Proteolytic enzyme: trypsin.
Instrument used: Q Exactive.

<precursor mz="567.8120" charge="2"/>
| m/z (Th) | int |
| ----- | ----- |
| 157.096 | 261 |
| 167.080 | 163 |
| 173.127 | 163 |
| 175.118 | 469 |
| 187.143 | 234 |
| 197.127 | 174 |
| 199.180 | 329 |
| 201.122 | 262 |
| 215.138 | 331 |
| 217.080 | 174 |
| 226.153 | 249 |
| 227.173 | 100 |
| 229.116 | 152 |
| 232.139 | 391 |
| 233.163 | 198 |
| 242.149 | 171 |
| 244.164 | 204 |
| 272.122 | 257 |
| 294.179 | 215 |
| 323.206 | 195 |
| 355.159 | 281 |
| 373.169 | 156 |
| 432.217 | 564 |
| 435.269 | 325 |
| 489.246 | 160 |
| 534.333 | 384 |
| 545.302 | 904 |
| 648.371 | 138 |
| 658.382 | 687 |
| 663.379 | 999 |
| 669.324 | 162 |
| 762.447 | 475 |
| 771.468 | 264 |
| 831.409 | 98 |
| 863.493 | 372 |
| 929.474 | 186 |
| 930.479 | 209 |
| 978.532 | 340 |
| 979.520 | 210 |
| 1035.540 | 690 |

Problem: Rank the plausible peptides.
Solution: VGDTVEVFLR
Conf.: 0.99

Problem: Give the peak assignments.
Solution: 157.096 (b2), 173.127 (int TV-CO), 175.118 (y1), 201.122 (int TV), 217.080 (int DT), 229.116 (int VE), 272.122 (b3), 355.159 (b4-H2O), 373.169 (b4), 435.269 (y3), 534.333 (y4), 663.379 (y5), 762.447 (y6), 863.493 (y7), 1035.540 (y9)

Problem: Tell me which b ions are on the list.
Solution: b2, b3 and b4.

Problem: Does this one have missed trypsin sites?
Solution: Zero.